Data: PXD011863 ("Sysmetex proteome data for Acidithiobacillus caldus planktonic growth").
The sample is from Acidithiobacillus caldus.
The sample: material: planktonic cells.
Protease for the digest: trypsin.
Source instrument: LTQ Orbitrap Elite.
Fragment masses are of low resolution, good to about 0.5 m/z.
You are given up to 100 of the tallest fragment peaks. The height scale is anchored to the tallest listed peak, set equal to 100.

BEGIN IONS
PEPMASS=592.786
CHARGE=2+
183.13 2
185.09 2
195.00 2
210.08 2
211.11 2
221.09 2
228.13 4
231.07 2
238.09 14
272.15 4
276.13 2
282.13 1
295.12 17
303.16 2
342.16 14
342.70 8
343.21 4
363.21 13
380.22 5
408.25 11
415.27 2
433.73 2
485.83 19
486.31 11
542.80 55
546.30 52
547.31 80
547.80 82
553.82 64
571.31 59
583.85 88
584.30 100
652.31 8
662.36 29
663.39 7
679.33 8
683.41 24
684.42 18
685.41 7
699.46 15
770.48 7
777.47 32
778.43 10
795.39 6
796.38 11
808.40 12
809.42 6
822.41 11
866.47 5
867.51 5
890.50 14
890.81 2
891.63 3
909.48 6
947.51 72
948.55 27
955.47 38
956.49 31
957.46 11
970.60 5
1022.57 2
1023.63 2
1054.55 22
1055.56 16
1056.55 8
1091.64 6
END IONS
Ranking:
  (carb)-GHGLDEGLSTR	0.65
  another sequence or form	0.35
Peak identities:
ion	m/z
a2	210.08
b2-NH3	221.09
b2	238.09
y2	276.13
b3	295.12
y3	363.21
a4	380.22
b4	408.25
y10^2	542.80
precursor-H2O^2	583.85
b6	652.31
y6	662.36
y6 M+1	663.39
y7	777.47
y7 M+1	778.43
b8	822.41
y8	890.50
b9	909.48
y9	947.51
y9 M+1	948.55